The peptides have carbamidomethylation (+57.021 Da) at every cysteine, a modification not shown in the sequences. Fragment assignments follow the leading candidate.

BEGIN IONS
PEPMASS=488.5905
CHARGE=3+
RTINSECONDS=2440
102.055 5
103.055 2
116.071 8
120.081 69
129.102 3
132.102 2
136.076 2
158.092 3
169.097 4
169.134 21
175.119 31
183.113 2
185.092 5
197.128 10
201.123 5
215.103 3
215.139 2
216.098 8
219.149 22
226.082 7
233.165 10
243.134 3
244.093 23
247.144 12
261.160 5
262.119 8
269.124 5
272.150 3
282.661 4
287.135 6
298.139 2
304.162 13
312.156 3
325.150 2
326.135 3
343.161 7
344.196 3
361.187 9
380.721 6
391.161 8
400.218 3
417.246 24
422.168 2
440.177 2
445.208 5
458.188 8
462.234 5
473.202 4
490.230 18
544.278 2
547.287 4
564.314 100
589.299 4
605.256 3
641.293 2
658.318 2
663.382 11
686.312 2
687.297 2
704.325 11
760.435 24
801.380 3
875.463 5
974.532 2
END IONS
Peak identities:
* 102.055 = immonium E
* 120.081 = immonium F
* 158.092 = y1-NH3
* 169.134 = int(PV-CO)
* 175.119 = y1
* 197.128 = int(PV)
* 215.103 = int(VD)
* 215.139 = int(LE-CO)
* 216.098 = int(NE-CO)
* 219.149 = a2
* 226.082 = int(NE-H2O)
* 233.165 = int(FL-CO)
* 243.134 = int(LE)
* 244.093 = int(NE)
* 247.144 = b2
* 261.160 = int(FL)
* 262.119 = int(FN)
* 282.661 = y4(2+)
* 287.135 = y2-NH3
* 304.162 = y2
* 312.156 = int(VDP)
* 325.150 = int(NEV-H2O)
* 343.161 = int(NEV)
* 344.196 = int(PVF)
* 361.187 = b3
* 380.721 = y6(2+)
* 391.161 = int(FNE)
* 400.218 = y3-NH3
* 417.246 = y3
* 458.188 = int(NEVD)
* 462.234 = a4
* 473.202 = b4-NH3
* 490.230 = b4
* 547.287 = y4-NH3
* 564.314 = y4
* 589.299 = b5
* 663.382 = y5
* 686.312 = b6-H2O
* 687.297 = b6-NH3
* 704.325 = b6
* 760.435 = y6
* 801.380 = b7
* 875.463 = y7
* 974.532 = y8
Leading candidate: VFNEVDPVFLER
How sure: 99%
Also possible: none in contention
Chemical formula: C68H102N16O20 | Protein's organism: Coprothermobacter proteolyticus | Neutral mass: 1462.750 Da

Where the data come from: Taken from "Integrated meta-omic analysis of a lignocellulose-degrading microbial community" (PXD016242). Sample conditions: organism: SEM1b microbial consortium (Ruminiclostridium thermocellum, Coprothermobacter proteolyticus, Methanothermobacter thermautotrophicus and others); material: cells from culture; medium: spruce cellulose medium; time: 38 h. Protease: trypsin. The peptide ions were fragmented by HCD; the mass spectrometer was Q Exactive.